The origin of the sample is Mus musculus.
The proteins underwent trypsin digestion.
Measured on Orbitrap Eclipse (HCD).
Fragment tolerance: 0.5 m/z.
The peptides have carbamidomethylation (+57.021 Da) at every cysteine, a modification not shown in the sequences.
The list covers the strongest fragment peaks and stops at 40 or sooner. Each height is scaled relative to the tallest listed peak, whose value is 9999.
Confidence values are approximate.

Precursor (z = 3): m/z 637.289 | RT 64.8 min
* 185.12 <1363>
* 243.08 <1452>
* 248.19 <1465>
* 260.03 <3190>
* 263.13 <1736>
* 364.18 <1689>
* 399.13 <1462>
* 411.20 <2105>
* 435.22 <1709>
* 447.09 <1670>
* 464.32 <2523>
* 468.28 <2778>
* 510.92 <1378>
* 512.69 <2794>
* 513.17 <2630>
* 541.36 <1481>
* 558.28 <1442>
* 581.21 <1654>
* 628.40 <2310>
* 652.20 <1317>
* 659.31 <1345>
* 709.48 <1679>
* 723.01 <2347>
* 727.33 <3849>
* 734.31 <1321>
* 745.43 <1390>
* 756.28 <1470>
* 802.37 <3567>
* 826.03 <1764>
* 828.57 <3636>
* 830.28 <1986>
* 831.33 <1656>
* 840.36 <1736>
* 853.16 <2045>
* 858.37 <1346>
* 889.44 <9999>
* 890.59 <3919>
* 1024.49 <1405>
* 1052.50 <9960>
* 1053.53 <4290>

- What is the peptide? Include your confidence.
  VCPATESIYSDEFYTK
P(correct): 99%

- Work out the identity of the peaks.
  248.19 = y2; 260.03 = b2; 411.20 = y3; 541.36 = y4-NH3; 558.28 = y4; 727.33 = b7-H2O; 745.43 = b7; 802.37 = y6; 826.03 = y14 2+; 840.36 = b8-H2O; 858.37 = b8; 889.44 = y7; 890.59 = y7 iso1; 1052.50 = y8; 1053.53 = y8 iso1

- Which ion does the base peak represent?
  m/z 889.44 is identified as y7, representing the last 7 residues (SDEFYTK), charge 1+.

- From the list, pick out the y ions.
  y2, y3, y4, y6, y7, y8 and y14.

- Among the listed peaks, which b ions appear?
  b2, b7 and b8.